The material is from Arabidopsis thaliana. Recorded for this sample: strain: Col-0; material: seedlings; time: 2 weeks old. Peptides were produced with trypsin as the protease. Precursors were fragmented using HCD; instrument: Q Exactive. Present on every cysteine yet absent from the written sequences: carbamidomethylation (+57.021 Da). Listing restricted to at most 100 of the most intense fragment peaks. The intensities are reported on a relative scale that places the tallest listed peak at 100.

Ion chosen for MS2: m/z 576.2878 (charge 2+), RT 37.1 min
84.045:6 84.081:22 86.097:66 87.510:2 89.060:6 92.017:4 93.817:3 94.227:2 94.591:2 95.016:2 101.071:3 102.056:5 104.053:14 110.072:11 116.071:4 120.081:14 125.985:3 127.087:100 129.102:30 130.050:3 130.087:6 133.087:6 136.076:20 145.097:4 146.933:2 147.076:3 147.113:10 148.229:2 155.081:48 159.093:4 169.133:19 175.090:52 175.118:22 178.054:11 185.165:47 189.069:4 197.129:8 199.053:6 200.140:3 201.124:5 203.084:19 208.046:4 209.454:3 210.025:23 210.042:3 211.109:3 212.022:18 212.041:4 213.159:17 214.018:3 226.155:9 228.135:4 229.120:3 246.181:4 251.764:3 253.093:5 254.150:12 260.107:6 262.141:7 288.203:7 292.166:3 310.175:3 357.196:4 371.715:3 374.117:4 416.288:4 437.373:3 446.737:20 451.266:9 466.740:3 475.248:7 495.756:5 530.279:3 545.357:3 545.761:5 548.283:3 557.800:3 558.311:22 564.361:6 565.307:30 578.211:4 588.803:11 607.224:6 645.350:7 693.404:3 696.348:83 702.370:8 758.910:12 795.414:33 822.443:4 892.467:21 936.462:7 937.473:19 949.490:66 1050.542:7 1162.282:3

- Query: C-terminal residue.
  Arginine (R).

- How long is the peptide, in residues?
  Length: 10 residues.

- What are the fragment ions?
  y1 175.12 | y2 288.20 | y3 451.27 | y4 565.31 | y5 696.35 | y6 795.41 | y7 892.47 | y7 2+ 446.74 | y8 949.49 | y8 2+ 475.25 | b2 203.08 | b3 260.11 | y4-NH3 548.28 | y8-NH3 2+ 466.74 | a2 175.09 | GP-CO internal 127.09 | GP internal 155.08 | PV-CO internal 169.13 | MG internal 189.07 | PV internal 197.13 | GPV internal 254.15 | immonium L/I 86.10 | immonium M 104.05 | immonium Y 136.08

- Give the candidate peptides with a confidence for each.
  AMGPVMNYLR (prob. 99%)

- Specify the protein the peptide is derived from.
  Coilin (COIL, Q8RWK8), residues 594 to 603.

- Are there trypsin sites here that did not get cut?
  Missed cleavages: none.

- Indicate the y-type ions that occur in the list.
  y1, y2, y3, y4, y5, y6, y7 and y8.